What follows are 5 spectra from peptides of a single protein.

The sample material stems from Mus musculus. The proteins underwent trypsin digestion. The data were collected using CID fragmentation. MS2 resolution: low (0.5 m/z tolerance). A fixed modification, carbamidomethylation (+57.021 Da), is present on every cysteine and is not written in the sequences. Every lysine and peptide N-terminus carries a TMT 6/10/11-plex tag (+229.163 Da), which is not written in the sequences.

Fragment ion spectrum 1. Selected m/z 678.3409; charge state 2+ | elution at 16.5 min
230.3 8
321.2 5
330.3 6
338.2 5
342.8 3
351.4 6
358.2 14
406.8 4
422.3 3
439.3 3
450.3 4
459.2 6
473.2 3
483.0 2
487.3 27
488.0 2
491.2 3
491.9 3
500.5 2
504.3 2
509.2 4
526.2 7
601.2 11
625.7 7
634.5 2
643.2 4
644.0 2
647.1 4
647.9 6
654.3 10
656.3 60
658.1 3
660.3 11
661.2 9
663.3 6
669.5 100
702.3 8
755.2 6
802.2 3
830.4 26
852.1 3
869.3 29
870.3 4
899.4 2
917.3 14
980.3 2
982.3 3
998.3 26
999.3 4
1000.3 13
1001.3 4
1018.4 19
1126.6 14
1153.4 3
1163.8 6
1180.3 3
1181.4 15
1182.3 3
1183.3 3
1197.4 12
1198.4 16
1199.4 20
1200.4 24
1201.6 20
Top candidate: QENTQSTYR
Conf.: firm, 99%
Peaks accounted for: y2-NH3 321.2; a1 330.3; y2 338.2; b1 358.2; y3 439.3; a2 459.2; b2 487.3; y4-NH3 509.2; y4 526.2; b3 601.2; y5 654.3; precursor-H2O++ 669.5; b4 702.3; y6 755.2; b5 830.4; y7 869.3; y7 isotope 870.3; b6-H2O 899.4; b6 917.3; y8-H2O 980.3; y8 998.3; y8 isotope 999.3; b7-H2O 1000.3; b7 1018.4; b8 1181.4; b8 isotope 1182.3

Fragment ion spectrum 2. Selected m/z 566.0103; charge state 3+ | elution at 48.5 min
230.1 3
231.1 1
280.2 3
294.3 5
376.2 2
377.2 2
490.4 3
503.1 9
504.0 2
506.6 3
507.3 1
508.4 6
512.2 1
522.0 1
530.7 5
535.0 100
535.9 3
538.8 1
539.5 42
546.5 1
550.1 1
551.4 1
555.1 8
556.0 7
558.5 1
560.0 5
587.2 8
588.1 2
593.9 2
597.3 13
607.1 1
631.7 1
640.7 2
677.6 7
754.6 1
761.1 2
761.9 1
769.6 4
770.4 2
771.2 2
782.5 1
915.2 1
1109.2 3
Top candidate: KPPPTVDSLQR
Conf.: firm, 99%
Peaks accounted for: b1++ 294.3; b5++ 490.4; y4 503.1; y4 isotope 504.0; y9++ 506.6; b6-H2O++ 530.7; b6++ 539.5; y10++ 555.1; precursor-H2O+++ 560.0; b1 587.2; b1 isotope 588.1; b7++ 597.3; y10 1109.2

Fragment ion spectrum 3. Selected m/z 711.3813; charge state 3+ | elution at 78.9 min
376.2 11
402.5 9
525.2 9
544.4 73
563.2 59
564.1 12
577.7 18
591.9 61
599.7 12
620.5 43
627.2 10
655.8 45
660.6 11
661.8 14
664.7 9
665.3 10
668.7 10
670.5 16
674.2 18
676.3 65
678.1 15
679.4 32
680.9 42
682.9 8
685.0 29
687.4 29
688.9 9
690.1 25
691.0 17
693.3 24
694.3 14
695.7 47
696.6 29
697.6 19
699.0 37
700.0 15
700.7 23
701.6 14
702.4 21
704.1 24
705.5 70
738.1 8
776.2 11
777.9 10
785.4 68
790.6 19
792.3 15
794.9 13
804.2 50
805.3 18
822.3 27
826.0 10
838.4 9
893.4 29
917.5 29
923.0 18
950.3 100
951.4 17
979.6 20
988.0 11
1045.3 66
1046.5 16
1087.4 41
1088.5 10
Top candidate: FADIQLQHGALCFNIR
Conf.: firm, 99%
Peaks accounted for: y9++ 544.4; b3 563.2; b3 isotope 564.1; b8++ 591.9; b9++ 620.5; b10++ 655.8; y11++ 664.7; b4 676.3; precursor-H2O+++ 705.5; y13++ 785.4; b12++ 792.3; b5 or y6-H2O 804.2; y6 822.3; y7 893.4; b6 917.5; b14++ 923.0; y8 950.3; y8 isotope 951.4; b15++ 979.6; y9 1087.4; y9 isotope 1088.5

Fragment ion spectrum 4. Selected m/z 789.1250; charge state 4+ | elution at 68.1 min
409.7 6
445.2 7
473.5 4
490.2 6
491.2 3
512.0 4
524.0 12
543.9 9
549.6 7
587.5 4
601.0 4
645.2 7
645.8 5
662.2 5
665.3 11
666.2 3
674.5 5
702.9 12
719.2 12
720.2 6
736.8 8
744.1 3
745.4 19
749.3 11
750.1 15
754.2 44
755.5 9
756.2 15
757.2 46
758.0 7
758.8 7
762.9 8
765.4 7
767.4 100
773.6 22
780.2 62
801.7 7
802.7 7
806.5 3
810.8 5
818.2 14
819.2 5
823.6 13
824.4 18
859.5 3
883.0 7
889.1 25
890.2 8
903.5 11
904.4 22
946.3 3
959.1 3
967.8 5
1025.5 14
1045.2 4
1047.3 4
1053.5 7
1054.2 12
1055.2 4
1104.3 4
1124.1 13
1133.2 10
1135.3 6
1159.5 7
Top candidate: NFEVVAGTGDQCLPFDQSHCGDGGK
Conf.: firm, 99%
Peaks accounted for: y3 490.2; y5 662.2; y17+++ 702.9; b4 719.2; b4 isotope 720.2; y18+++ 736.8; b12-H2O++ 745.4; b12++ 754.2; y19+++ 755.5; y12++ 767.4; b13++ 810.8; b5 818.2; b5 isotope 819.2; y13++ 824.4; y14++ 904.4; b7 946.3; y15++ 967.8; y16++ 1025.5; b8 1047.3; b17++ or y17++ 1054.2; y19++ 1133.2

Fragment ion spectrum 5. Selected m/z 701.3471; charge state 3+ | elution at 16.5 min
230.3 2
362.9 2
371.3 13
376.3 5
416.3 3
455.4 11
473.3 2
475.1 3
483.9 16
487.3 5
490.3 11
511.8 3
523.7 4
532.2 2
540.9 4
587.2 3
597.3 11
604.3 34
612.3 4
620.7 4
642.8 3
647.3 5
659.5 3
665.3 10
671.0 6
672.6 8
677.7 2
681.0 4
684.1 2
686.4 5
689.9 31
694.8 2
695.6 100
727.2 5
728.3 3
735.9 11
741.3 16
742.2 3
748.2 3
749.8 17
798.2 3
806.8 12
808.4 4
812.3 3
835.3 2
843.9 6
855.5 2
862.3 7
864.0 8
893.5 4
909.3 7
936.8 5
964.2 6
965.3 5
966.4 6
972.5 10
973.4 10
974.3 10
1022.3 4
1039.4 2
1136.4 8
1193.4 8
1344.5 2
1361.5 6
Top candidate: SVACTNCNGPAHNNK
Conf.: firm, 99%
Peaks accounted for: y4++ 371.3; y1 376.3; b2 416.3; y6++ 455.4; y7++ 483.9; b3 487.3; y2 490.3; b7++ 511.8; y8++ 540.9; y3-NH3 587.2; b9++ 597.3; y3 604.3; y9++ 620.7; b4 647.3; y10++ 677.7; precursor-H2O+++ 695.6; y4 741.3; y4 isotope 742.2; b5 748.2; b12++ 749.8; b13++ 806.8; y12++ 808.4; y5 812.3; y13++ 843.9; b6 862.3; b14++ 864.0; y14++ 893.5; y6 909.3; y7 966.4; b7 1022.3; b8 1136.4; b9 1193.4; b11-NH3 1344.5; b11 1361.5

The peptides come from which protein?
Teneurin-1 (Tenm1, Q9WTS4).